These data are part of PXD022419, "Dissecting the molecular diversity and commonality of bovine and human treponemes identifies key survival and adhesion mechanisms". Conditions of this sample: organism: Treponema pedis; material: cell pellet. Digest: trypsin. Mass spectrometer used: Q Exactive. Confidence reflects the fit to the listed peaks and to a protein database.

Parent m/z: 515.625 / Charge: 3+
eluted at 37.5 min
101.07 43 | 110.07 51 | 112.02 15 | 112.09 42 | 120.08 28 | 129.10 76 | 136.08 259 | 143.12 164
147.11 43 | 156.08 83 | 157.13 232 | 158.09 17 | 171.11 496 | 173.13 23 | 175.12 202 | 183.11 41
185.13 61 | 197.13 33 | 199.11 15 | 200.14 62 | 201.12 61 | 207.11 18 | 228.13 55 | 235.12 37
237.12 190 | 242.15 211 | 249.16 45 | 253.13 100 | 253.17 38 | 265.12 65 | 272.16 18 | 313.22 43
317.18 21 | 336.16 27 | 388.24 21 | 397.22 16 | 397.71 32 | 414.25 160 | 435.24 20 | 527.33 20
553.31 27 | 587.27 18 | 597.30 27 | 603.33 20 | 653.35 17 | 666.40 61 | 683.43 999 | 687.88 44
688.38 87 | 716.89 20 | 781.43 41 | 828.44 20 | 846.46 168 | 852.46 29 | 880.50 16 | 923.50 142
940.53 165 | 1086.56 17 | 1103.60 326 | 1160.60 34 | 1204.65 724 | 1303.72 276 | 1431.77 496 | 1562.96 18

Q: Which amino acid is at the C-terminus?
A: That is arginine (R).

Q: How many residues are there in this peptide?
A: Residue count: 15.

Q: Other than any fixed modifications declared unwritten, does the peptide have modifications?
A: No, none to report.

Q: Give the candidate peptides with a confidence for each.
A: LGAVTYAADIRPAAR
How sure: 0.99

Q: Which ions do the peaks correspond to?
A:
  683.43 y6
  1204.65 y11
  171.11 b2
  1431.77 y14
  1103.60 y10
  1303.72 y12
  136.08 imm(Y)
  242.15 b3
  175.12 y1
  237.12 internal TY-CO
  940.53 y9
  143.12 a2
  414.25 y4
  923.50 y9-NH3
  265.12 internal TY
  201.12 internal VT
  666.40 y6-NH3
  228.13 internal GAV
  687.88 y13(2+)
  112.09 imm(R-NH3)
  781.43 y7-NH3
  183.11 internal VT-H2O
  336.16 internal TYA
  173.13 internal VT-CO
  435.24 y12(3+)
  272.16 internal AVT
  158.09 y1-NH3
  1086.56 y10-NH3
  397.22 y4-NH3